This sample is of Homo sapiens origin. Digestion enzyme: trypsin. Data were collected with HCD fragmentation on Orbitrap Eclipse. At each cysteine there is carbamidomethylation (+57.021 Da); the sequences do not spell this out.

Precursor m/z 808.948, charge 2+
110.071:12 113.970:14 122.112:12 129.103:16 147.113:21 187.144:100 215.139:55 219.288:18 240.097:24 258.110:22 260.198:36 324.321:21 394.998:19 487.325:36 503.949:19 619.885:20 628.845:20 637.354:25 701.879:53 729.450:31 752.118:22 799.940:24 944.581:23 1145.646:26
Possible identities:
1. TLEQSNSKLEVQIK, probability 99%
Modified residues: none
Monoisotopic mass: 1615.8781 Da
Intensity explained: 77%
From protein: Keratin, type I cytoskeletal 20 (KRT20, P35900)
Protein positions: 90-103
Organism: Homo sapiens
Identified fragments:
187.14,a2
215.14,b2
701.88,y12^2+
487.33,y4
260.20,y2
729.45,y6
1145.65,y10
637.35,y11^2+
799.94,p-H2O^2+
240.10,internal EQ-H2O
944.58,y8
258.11,internal EQ
147.11,y1
628.85,y11-NH3^2+
129.10,y1-H2O